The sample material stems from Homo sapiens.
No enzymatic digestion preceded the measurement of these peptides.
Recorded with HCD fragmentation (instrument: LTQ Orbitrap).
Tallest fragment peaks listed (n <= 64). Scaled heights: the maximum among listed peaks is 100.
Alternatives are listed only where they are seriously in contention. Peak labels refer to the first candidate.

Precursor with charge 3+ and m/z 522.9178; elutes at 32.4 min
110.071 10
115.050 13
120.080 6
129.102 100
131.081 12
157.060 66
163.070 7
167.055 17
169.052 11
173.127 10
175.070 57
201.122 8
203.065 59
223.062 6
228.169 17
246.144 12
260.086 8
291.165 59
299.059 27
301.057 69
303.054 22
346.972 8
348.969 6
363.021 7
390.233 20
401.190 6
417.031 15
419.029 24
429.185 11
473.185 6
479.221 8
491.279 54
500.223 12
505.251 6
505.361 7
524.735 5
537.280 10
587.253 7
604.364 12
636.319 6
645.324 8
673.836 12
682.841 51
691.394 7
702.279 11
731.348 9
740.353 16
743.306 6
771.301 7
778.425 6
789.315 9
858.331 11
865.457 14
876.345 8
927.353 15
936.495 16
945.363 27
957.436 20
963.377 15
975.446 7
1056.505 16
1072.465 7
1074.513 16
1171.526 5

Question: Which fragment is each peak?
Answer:
163.070 → y2
291.165 → y3
390.233 → y4
491.279 → y5
246.144 → y5^2
604.364 → y6
691.394 → y7
778.425 → y8
865.457 → y9
936.495 → y10
537.280 → y11^2
682.841 → y14^2
740.353 → y15^2
203.065 → b2
260.086 → b3
702.279 → b7
789.315 → b8
876.345 → b9
963.377 → b10
645.324 → y13-H2O^2
673.836 → y14-H2O^2
731.348 → y15-H2O^2
771.301 → b8-H2O
858.331 → b9-H2O
945.363 → b10-H2O
473.185 → b10-H2O^2
175.070 → a2
173.127 → int(SL-CO)
201.122 → int(SL)
228.169 → int(VK)
429.185 → int(GSFH)
110.071 → immonium H
120.080 → immonium F

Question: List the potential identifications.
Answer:
#1 SDGSFHASSSLTVKSG: near certain